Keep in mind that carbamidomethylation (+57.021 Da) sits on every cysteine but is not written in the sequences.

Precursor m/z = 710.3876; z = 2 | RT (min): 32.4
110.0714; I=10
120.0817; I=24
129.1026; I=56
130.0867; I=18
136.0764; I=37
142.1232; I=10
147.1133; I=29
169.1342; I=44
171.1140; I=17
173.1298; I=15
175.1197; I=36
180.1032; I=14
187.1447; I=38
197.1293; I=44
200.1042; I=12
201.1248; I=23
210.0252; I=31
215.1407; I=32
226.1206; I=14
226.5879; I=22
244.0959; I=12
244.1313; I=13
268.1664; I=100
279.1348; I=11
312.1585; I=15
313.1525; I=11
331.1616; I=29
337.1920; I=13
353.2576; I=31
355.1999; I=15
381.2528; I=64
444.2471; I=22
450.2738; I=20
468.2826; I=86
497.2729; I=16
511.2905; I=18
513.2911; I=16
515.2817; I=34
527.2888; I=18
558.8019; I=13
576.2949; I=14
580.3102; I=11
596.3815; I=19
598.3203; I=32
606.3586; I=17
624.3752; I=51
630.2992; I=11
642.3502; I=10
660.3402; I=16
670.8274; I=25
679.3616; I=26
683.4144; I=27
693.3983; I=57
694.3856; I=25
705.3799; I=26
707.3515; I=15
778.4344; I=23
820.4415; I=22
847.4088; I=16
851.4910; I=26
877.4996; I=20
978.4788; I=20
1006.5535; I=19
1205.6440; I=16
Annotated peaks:
129.10  y1-H2O
130.09  y1-NH3
147.11  y1
187.14  a2
197.13  b2-H2O
215.14  b2
268.17  b3-H2O
331.16  int(VSSG)
558.80  y11-H2O++
642.35  b6
679.36  y7
778.43  y8
877.50  y9
1006.55  y10
1205.64  y12
Shortlist: {"ITAQEVVSSGSITK": "fairly confident"}
PTMs: none
Formula: C60H106N16O23
Calculated monoisotopic mass: 1418.7617 Da
Precursor error: -0.7 ppm
Share of listed intensity explained: 29%
Bond coverage: 6 of 13
Measured neutral mass: 1418.761 Da
Order not shown by the fragments: I1-T2, A3-Q4, S8-T13

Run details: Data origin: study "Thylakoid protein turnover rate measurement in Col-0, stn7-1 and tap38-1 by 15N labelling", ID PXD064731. Sample: Arabidopsis thaliana. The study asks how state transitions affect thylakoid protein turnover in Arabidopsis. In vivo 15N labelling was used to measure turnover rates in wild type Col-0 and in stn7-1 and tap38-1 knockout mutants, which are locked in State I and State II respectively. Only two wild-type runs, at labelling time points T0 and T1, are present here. Sample conditions: strain: Col-0; genotype: wild type; treatment: 15N metabolic labelling. The digestion used trypsin. Instrument: Orbitrap Exploris 240 (fragmentation by HCD).